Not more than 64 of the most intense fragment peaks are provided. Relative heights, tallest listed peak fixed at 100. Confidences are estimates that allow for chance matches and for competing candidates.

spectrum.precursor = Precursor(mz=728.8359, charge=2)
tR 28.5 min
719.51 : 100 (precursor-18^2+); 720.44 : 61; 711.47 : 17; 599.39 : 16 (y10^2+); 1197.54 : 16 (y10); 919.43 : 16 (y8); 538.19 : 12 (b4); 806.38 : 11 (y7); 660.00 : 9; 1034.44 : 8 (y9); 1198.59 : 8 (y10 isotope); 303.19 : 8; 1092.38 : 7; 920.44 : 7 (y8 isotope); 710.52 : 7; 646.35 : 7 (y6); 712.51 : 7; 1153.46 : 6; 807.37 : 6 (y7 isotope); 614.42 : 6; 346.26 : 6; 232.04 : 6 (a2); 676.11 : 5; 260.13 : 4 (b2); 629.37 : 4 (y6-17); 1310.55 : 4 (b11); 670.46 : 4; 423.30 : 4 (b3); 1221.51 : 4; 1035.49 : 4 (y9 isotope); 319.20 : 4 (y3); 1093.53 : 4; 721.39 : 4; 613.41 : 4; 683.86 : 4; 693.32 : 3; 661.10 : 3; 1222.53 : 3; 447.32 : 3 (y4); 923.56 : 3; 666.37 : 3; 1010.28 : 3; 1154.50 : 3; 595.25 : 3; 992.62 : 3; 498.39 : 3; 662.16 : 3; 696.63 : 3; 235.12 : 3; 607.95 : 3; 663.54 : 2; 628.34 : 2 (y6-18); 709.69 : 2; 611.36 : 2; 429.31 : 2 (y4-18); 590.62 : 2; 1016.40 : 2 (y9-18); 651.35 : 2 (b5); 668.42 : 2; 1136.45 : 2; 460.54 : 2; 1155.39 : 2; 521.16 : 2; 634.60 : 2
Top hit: C(+57.02)VYDLC(+57.02)AQKGDK [very strong, 99%]
Mods: carbamidomethylation on C1 and carbamidomethylation on C6 | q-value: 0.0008 | From protein: IgGFc-binding protein (FCGBP, Q9Y6R7) | Residues: 5076-5087 | Protein's organism: Homo sapiens | Termini: one end was not made by the enzyme

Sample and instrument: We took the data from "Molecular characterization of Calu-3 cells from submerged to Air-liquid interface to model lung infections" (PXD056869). The biological material was derived from Homo sapiens. The sample was digested using trypsin. Tandem mass spectra were obtained on LTQ Orbitrap Velos by means of CID fragmentation. Fragment m/z values are accurate only to about 0.5.